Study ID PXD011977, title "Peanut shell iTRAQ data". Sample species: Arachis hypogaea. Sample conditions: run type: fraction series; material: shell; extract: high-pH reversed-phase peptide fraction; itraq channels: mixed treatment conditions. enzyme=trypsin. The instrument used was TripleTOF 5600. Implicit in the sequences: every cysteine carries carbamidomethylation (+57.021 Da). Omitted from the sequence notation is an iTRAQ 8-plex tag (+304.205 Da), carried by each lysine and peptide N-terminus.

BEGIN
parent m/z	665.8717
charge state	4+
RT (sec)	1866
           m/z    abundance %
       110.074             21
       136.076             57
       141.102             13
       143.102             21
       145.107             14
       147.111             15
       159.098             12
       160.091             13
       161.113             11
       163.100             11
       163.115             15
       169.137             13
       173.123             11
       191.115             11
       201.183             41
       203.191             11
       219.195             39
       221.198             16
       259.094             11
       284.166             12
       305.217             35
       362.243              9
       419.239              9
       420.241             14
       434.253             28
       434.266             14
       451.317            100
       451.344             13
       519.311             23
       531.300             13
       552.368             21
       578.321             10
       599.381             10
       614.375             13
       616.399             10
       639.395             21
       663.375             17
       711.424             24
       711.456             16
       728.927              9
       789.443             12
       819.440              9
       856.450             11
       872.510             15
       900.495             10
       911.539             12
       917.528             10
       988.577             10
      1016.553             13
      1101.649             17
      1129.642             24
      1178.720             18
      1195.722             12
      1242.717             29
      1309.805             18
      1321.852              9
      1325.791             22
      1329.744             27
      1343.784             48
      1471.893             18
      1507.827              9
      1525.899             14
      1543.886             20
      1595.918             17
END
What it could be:
#1 AWRPNSLITLSAEYDSTK [confident]
Elemental formula: C105[13C]14H190N30[15N]2O36
From protein: Mitochondrial outer membrane protein porin (Ahy_A01g001510, A0A445ENH5)
Residues: 244-261
Order taken from the database: A1-S6, A12-D15
Annotation:
451.317,y1
136.076,imm. Y
1343.784,b9
1242.717,b8
1129.642,b7
639.395,y3
552.368,y2
1543.886,b11
663.375,b9-H2O²⁺
1101.649,a7
1525.899,b11-H2O
1016.553,b6
728.927,b10²⁺